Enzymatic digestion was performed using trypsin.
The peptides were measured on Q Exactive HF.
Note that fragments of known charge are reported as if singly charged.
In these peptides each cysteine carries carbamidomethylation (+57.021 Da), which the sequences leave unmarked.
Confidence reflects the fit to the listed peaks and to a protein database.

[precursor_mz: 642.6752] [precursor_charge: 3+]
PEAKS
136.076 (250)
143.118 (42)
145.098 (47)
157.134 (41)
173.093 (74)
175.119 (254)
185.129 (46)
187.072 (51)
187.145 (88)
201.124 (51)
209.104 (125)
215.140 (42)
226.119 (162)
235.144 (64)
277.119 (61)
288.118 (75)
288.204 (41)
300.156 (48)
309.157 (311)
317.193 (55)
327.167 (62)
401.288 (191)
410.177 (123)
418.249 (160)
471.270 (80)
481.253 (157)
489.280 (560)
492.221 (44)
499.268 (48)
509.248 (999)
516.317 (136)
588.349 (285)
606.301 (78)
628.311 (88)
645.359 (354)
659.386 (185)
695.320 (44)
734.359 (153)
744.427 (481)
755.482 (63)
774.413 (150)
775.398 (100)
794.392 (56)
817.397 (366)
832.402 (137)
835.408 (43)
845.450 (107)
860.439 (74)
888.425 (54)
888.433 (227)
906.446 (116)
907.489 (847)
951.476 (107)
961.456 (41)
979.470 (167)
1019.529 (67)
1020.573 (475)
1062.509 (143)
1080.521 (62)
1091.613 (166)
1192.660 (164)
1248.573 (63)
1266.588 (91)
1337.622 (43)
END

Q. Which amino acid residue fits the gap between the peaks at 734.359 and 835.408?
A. The step is 101.049; threonine (T) has residue mass 101.048 and matches it.

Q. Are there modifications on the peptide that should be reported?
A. Nope.

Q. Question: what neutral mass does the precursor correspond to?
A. 1925.004 Da, which is the difference m/z − 1.00728 multiplied by 3.

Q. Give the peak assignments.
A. 175.119: y1 +R, 288.204: y2 +L, 401.288: y3 +L, 516.317: y4 +D, 645.359: y5 +E, 744.427: y6 +V, 907.489: y7 +Y, 1020.573: y8 +L, 1091.613: y9 +A, 1192.660: y10 +T, 209.104: b2 +HA, 410.177: b4 +SN, 509.248: b5 +V, 606.301: b6 +P, 734.359: b7 +Q, 835.408: b8 +T, 906.446: b9 +A, 1019.529: b10 +L, 492.221: b5-NH3, 817.397: b8-H2O, 888.433: b9-H2O, 481.253: a5, 145.098: TA-CO internal, 157.134: AL-CO internal, 173.093: TA internal, 185.129: AL internal, 226.119: PQ internal, 309.157: PQT-H2O internal, 327.167: PQT internal, 136.076: Y immonium

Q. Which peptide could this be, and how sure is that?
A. HASNVPQTALYVEDLLR, near certain

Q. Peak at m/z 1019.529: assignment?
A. At m/z 1019.529 the ion is b10, which denotes the first 10 residues (HASNVPQTAL), charge 1+.

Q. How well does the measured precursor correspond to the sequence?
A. The calculated m/z is 642.6742, so the error is +1.6 ppm.

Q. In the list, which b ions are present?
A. b2, b4, b5, b6, b7, b8, b9 and b10.